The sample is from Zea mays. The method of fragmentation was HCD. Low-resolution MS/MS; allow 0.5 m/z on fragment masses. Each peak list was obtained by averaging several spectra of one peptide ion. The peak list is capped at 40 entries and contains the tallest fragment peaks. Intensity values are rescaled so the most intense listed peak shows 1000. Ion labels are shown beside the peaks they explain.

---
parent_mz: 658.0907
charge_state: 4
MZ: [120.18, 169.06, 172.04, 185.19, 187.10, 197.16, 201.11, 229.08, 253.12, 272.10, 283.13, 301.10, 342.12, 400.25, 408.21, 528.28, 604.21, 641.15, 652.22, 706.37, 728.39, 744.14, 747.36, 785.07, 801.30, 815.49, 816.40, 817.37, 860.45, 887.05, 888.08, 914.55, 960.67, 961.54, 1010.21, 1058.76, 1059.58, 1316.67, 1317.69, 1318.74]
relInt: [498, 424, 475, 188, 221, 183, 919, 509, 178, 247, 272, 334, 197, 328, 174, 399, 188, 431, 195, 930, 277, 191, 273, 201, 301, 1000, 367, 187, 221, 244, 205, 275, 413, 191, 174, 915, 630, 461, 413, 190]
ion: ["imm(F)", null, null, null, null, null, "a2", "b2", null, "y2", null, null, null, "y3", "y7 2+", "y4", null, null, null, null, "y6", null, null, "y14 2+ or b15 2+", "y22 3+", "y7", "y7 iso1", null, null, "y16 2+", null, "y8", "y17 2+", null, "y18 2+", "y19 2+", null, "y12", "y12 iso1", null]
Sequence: VEGN(deam)LPVFGFHDPASFVSSIQKPR 0.99
Modified residues: deamidation on N4; Formula: C121H181N31O35; Explained intensity: 56%; Backbone bonds with an ion: 12 of 23